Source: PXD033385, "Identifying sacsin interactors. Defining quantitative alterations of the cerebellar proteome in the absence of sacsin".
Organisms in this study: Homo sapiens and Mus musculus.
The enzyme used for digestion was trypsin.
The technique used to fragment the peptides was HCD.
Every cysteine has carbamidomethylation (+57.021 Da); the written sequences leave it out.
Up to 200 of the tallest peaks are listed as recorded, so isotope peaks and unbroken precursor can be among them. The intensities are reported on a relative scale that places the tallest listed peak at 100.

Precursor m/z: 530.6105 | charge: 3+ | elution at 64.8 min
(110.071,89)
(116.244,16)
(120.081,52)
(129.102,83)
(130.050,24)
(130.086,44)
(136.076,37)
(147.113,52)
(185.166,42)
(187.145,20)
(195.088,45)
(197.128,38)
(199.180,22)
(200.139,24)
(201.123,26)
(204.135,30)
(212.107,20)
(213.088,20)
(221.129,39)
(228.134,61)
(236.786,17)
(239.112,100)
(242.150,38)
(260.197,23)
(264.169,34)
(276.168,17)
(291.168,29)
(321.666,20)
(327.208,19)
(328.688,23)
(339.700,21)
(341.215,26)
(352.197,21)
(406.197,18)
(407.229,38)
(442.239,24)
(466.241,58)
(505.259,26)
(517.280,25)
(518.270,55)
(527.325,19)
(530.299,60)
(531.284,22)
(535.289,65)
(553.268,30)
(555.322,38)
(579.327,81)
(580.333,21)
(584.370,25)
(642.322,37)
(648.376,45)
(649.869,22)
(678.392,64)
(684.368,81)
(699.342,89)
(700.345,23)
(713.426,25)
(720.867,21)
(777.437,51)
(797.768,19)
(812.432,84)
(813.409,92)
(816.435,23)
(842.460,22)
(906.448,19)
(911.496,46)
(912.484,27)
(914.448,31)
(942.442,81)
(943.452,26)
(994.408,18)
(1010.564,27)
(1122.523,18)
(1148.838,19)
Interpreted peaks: 147.113 (y1 +K), 260.197 (y2 +L), 407.229 (y3 +M(ox)), 535.289 (y4 +Q), 648.376 (y5 +I), 906.448 (y7 +EE), 327.208 (b3 +GLR), 442.239 (b4 +D), 555.322 (b5 +L), 684.368 (b6 +E), 813.409 (b7 +E), 942.442 (b8 +E), 129.102 (y1-H2O), 130.086 (y1-NH3), 517.280 (y4-H2O), 518.270 (y4-NH3), 584.370 (y5-CH4SO), 842.460 (y7-CH4SO), 527.325 (a5), 943.452 (b8 isotope)
Leading candidate: GLRDLEEEIQM(ox)LK
Chance of being right: 99%
Modified residues: oxidation on M11 | Calculated mass: 1588.8131 Da | Intensity explained: 31% | Bond coverage: 10 of 12 | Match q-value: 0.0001 | Order taken from the database: G1-R3